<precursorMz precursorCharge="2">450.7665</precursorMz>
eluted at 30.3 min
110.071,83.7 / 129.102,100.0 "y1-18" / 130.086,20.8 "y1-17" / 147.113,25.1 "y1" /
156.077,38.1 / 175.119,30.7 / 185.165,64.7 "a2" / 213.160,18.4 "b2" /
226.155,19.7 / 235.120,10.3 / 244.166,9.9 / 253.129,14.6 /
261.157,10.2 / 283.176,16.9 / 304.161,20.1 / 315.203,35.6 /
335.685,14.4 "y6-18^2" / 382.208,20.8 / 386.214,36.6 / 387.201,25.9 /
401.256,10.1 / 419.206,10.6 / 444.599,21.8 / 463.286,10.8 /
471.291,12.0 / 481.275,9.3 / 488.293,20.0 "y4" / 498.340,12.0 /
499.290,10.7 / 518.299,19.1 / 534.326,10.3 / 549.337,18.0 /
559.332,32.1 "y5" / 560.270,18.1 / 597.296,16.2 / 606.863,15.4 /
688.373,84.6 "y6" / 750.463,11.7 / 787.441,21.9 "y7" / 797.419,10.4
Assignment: IVEAANRK
How sure: 0.99
Monoisotopic mass: 899.5189 Da
Matched intensity: 41%
Bonds covered: 5 of 7
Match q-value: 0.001
Source protein: NADH dehydrogenase [ubiquinone] 1 alpha subcomplex assembly factor 2 (Ndufaf2, Q59J78)
Measured neutral mass: 899.518 Da
Order not fixed by the main ion series: A5-R7

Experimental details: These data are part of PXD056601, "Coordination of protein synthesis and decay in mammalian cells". Organism of origin: Mus musculus. Peptides were produced with trypsin as the protease. Instrument and fragmentation method: Orbitrap Exploris 480, HCD.